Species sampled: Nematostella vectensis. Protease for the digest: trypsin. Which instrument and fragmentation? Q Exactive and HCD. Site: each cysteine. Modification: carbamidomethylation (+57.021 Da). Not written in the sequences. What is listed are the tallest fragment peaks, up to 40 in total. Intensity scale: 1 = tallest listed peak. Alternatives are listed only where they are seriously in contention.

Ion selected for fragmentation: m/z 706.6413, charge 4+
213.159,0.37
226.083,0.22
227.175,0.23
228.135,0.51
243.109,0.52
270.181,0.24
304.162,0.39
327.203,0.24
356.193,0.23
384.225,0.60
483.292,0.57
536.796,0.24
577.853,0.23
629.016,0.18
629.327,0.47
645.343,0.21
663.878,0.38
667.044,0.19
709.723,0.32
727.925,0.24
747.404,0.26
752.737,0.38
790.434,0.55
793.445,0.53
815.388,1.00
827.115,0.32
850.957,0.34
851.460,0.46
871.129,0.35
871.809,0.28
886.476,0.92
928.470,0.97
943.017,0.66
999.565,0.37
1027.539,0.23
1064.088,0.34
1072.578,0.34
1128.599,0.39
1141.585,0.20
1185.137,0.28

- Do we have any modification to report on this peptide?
  Modifications to report: none.

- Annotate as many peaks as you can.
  {"y10++": 577.853, "y12++ +GD": 663.878, "y13++ +K": 727.925, "y14++ +M": 793.445, "y15++ +D": 850.957, "y16++ +A": 886.476, "y17++ +L": 943.017, "y17+++": 629.016, "y18++ +L": 999.565, "y19++ +E": 1064.088, "y19+++": 709.723, "y20++ +E": 1128.599, "y20+++": 752.737, "y21++ +L": 1185.137, "y21+++": 790.434, "y23+++ +NQ": 871.129, "b2+ +VL": 213.159, "b3+ +N": 327.203, "int LL": 227.175, "int LN": 228.135, "int NQ": 243.109, "int LNQ": 356.193, "y15++ iso1": 851.460}

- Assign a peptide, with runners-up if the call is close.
  VLNQLEELLADMKGDVNRLPSTLVR [99%]

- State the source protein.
  CHD C-terminal 2 domain-containing protein (NEMVEDRAFT_v1g25276, A7S9J5), residues 147 to 171.

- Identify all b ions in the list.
  b2 and b3.

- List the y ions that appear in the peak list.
  y10, y12, y13, y14, y15, y16, y17, y18, y19, y20, y21 and y23.

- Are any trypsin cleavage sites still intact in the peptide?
  Missed after K13 and R18; count 2.